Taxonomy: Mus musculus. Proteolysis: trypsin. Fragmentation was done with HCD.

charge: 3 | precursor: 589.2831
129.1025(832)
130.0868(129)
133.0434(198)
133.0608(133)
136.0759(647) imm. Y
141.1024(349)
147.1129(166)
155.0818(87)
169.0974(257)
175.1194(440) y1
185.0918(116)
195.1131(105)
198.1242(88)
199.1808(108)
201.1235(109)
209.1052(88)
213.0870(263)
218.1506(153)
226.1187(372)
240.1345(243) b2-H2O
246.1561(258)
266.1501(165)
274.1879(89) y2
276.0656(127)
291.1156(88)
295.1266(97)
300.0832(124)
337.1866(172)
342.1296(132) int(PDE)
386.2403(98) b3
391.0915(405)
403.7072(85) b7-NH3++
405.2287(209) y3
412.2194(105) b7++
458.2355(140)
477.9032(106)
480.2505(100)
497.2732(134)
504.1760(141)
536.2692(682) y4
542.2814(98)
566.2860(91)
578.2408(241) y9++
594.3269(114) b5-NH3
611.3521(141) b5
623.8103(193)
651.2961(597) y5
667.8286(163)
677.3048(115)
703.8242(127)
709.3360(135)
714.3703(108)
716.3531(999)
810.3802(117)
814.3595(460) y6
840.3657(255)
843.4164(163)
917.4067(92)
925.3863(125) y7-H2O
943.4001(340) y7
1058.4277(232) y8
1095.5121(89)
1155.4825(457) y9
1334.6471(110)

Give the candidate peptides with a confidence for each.
KEKPQPDEYDMMVR
Conf.: 99%
Other candidates: n/a

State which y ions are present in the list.
y1, y2, y3, y4, y5, y6, y7, y8 and y9.

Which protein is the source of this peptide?
Nucleolar protein 14 (Nop14, Q8R3N1), residues 243 to 256.